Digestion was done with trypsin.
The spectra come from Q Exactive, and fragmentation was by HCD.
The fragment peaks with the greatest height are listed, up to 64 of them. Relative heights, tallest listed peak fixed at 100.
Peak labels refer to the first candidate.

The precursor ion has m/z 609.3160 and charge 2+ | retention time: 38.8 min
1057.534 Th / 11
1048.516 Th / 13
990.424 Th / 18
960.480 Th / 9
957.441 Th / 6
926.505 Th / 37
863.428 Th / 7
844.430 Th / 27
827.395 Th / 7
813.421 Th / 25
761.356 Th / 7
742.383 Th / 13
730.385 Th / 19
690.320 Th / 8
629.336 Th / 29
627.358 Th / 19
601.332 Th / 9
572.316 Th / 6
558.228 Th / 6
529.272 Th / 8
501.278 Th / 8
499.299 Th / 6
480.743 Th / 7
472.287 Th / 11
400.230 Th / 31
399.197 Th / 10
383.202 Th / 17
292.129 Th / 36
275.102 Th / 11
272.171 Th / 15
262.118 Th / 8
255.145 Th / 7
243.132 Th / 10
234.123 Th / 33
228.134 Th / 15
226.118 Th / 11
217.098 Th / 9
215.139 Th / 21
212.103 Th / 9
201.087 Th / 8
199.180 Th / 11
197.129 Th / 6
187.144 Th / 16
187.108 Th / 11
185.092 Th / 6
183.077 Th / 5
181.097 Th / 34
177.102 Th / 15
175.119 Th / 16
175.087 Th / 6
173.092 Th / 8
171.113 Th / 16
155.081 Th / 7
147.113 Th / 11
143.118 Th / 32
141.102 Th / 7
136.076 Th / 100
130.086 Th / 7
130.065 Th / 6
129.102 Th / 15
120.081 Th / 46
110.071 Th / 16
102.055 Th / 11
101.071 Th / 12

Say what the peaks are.
y1 +R 175.119, y3 +PQ 400.230, y4 +V 499.299, y5 +Q 627.358, y6 +D 742.383, y7 +A 813.421, y8 +L 926.505, b2 +YQ 292.129, y3-NH3 383.202, b2-NH3 275.102, imm(Q) 101.071, imm(Y) 136.076

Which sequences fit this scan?
YQLADQVPQR
Reliability: 0.95

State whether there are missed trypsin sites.
No missed sites.

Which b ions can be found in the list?
b2.

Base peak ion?
m/z 136.076 is assigned as imm(Y), that is, the immonium ion of tyrosine.

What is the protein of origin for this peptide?
non-specific serine/threonine protein kinase (Lk6, Q94548), residues 941 to 950.